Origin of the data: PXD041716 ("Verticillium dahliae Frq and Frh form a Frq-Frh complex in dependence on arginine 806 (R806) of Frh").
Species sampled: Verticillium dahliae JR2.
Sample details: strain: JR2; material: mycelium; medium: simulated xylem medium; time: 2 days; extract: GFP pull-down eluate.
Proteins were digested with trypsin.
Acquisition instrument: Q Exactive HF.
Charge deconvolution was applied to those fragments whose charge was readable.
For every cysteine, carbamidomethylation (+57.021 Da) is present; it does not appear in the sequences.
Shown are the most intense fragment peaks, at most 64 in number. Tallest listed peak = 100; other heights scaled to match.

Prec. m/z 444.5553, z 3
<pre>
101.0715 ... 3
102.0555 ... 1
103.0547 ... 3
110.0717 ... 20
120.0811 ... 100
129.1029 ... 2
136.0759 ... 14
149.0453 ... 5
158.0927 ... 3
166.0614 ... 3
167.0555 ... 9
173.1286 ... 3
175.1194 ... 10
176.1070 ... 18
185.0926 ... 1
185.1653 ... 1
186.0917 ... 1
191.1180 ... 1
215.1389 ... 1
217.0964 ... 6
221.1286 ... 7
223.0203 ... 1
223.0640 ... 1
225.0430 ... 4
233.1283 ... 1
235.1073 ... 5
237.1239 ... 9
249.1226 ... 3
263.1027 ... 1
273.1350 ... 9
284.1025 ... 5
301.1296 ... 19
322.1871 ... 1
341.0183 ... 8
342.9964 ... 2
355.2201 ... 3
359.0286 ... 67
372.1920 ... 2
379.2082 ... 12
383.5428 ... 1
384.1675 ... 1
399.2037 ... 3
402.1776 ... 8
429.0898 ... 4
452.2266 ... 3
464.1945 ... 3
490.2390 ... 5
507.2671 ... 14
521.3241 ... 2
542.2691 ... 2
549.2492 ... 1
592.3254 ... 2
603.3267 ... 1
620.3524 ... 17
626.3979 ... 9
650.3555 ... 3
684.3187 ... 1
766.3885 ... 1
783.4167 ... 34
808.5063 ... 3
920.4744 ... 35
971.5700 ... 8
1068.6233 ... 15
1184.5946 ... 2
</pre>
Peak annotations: 120.0811 (F immonium), 920.4744 (y7), 783.4167 (y6), 110.0717 (H immonium), 301.1296 (YH internal), 620.3524 (y5), 507.2671 (y4), 136.0759 (Y immonium), 379.2082 (y3), 175.1194 (y1), 273.1350 (YH-28 internal), 402.1776 (TYH internal), 221.1286 (a2), 490.2390 (y4-17), 464.1945 (YHY internal), 158.0927 (y1-17), 249.1226 (b2), 452.2266 (y7-17^2), 101.0715 (Q immonium), 542.2691 (y8^2), 1184.5946 (y9), 549.2492 (b4), 766.3885 (y6-17), 322.1871 (y2), 384.1675 (TYH-18 internal), 603.3267 (y5-17)
Proposed peptide: FTYHYLQGFR [very high]
Elemental formula: C65H86N16O15 | Theoretical neutral mass: 1330.6459 Da | Error: -1.3 ppm | Backbone bonds with an ion: 9 of 9 | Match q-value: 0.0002 | Protein match: NmrA-like domain-containing protein (BJF96_g9027, A0A2J8DNR3) | Species: Verticillium dahliae | Observed mass: 1330.644 Da | Stretches of unproven order: none